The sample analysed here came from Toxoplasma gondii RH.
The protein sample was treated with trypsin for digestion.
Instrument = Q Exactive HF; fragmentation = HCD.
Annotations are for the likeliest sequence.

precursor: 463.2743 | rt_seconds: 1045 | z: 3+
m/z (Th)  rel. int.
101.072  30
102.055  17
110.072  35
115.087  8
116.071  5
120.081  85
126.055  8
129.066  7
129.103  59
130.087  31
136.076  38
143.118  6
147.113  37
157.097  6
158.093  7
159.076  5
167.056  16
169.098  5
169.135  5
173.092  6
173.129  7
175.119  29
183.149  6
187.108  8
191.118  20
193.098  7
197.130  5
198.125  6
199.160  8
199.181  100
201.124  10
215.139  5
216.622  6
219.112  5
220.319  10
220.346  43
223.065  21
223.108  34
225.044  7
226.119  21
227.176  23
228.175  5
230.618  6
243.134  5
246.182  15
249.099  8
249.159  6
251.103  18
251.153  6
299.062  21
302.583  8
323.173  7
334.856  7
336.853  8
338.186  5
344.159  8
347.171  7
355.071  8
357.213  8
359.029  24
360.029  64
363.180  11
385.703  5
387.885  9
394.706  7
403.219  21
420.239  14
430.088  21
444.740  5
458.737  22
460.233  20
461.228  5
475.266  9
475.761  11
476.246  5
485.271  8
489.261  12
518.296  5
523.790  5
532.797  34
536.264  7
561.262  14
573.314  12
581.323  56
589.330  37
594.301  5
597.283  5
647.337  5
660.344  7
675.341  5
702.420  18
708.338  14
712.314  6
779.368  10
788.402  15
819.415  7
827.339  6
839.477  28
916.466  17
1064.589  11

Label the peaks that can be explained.
- imm. Q, 101.07
- imm. H, 110.07
- y1-H2O, 129.10
- y1-NH3, 130.09
- y1, 147.11
- a2, 199.18
- b2, 227.18
- y2, 246.18
- PPQ internal, 323.17
- HIS internal, 338.19
- SQQ internal, 344.16
- y3-NH3, 357.21
- PQH internal, 363.18
- y10+++, 387.89
- y7++, 420.24
- PPQH internal, 460.23
- y8-H2O++, 475.27
- y8-NH3++, 475.76
- y4-NH3, 485.27
- y9-H2O++, 523.79
- y9++, 532.80
- PPQHI internal, 573.31
- y10++, 581.32
- y5, 589.33
- PPQHIS internal, 660.34
- y6, 702.42
- y7, 839.48
- y9, 1064.59

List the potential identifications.
1. ILPPQHISQQVK | 99%